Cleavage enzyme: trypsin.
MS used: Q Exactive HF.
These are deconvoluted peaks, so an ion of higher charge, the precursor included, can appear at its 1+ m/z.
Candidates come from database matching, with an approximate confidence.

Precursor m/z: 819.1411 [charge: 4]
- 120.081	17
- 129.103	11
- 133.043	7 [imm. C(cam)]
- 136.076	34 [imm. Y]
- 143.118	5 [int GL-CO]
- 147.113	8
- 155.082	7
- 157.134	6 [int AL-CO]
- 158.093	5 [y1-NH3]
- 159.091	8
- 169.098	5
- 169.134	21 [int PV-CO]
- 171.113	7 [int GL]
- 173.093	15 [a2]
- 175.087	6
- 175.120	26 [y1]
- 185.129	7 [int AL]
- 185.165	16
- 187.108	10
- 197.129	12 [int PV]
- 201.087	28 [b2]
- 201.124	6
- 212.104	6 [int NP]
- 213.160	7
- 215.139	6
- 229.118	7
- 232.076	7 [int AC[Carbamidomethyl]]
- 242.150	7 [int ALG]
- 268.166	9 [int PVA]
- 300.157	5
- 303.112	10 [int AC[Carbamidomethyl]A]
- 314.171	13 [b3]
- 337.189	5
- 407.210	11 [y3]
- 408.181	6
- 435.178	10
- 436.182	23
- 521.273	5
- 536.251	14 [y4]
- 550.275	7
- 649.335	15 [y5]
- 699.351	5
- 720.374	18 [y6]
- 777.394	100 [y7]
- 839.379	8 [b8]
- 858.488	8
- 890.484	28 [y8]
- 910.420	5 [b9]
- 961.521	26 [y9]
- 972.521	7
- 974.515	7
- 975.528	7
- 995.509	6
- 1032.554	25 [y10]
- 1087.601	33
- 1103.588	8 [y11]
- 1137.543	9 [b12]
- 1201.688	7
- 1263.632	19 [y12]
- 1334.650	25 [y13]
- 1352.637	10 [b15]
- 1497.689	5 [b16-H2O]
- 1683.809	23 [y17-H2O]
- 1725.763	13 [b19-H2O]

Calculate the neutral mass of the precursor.
3272.535 Da, the result of (m/z minus 1.00728) times 4.

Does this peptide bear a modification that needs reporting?
Yes, it bears carbamidomethylation on C23.

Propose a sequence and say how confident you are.
AEIMDAAHAGGLGGTYGGNPVAC[Carbamidomethyl]AAALGAIETMR (99%)

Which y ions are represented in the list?
y1, y3, y4, y5, y6, y7, y8, y9, y10, y11, y12 and y13.

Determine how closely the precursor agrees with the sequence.
Since the calculated m/z is 819.1417, the error works out to -0.7 ppm.